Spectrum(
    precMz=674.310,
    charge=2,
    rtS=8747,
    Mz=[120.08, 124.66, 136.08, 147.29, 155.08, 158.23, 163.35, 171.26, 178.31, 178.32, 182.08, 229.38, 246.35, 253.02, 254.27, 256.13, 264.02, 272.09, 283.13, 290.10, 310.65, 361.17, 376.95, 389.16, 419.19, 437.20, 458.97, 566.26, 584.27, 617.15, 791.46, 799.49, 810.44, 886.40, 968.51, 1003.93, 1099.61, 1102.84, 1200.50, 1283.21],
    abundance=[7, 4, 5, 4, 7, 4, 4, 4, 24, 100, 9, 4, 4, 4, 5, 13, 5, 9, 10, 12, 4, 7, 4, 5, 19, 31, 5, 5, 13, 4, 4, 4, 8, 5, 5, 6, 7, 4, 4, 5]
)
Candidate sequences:
1) SSDVFDIFPGTY (prob. 99%)
Modified residues: none
Chemical formula: C63H86N12O21
Calculated mass: 1346.6030 Da
Share of listed intensity explained: 37%
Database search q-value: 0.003
Protein match: Ceruloplasmin (CP, P00450)
Position in protein: 1012-1023
Residues whose order the peaks leave open: S1-D3, F5-I7, P9-G10
Explained peaks: 120.08 -> F immonium, 136.08 -> Y immonium, 182.08 -> y1, 256.13 -> internal PGT, 272.09 -> b3-H2O, 283.13 -> y2, 290.10 -> b3, 361.17 -> a4, 389.16 -> b4, 419.19 -> y4-H2O, 437.20 -> y4, 566.26 -> y5-H2O, 584.27 -> y5

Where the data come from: The sample analysed here came from Homo sapiens. Recorded for this sample: method: Orbitrap Fusion Lumos, chymotrypsin digest, EThcD. Digestion of the proteins employed chymotrypsin. The method of fragmentation was HCD.